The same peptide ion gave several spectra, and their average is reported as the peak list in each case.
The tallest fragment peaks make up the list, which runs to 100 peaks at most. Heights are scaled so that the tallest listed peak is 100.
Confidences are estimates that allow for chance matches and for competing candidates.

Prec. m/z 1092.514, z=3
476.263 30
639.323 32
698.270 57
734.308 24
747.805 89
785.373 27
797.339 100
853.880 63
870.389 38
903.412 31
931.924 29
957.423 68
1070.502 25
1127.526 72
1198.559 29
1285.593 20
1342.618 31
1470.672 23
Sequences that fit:
1. YMTDMITHADTDVVIVGAGSAGLSC[+57.0215]AYELSK (99%)
Chemical formula: C140H223N35O49S3
Share of listed intensity explained: 97%
Protein: Thiamine thiazole synthase 2, chloroplastic (THI1-2, Q41739)
Organism: Zea mays
Peak annotations:
* 476.263 = y4
* 639.323 = y5
* 698.270 = b12++
* 747.805 = b13++
* 785.373 = y16++
* 797.339 = b14++
* 853.880 = b15++
* 870.389 = y7
* 903.412 = b16++
* 931.924 = b17++
* 957.423 = y8
* 1070.502 = y9
* 1127.526 = y10
* 1198.559 = y11
* 1285.593 = y12
* 1342.618 = y13
* 1470.672 = y15

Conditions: Organism: Zea mays. Fragmentation | CID.